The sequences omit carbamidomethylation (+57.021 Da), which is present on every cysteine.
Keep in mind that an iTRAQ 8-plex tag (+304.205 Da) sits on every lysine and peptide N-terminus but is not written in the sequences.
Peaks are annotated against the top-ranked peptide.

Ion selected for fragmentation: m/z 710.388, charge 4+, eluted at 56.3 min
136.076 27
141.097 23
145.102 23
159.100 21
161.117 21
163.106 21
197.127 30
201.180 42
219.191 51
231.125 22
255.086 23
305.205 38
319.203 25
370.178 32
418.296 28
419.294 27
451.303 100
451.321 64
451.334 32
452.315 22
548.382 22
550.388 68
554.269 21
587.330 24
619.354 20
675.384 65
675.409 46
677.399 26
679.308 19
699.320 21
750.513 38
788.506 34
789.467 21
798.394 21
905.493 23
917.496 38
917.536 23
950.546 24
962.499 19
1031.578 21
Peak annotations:
418.296,b1
451.321,y1
550.388,y2
675.409,b3
750.513,y4
917.536,b5
Potential peptides:
#1 IQELEQQITNASTQAESLVK [90%]
Mods: only the fixed ones
Elemental formula: C108[13C]14H208N32[15N]2O42
Share of listed intensity explained: 21%
Bonds covered: 6 of 19
Protein: PX domain-containing protein (Ahy_A07g032525, A0A445C702)
Observed mass: 2837.523 Da

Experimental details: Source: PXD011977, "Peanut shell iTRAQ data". Species sampled: Arachis hypogaea. Sample details: run type: fraction series; material: shell; extract: high-pH reversed-phase peptide fraction; itraq channels: mixed treatment conditions. The sample was digested using trypsin. Tandem mass spectra were obtained on TripleTOF 5600.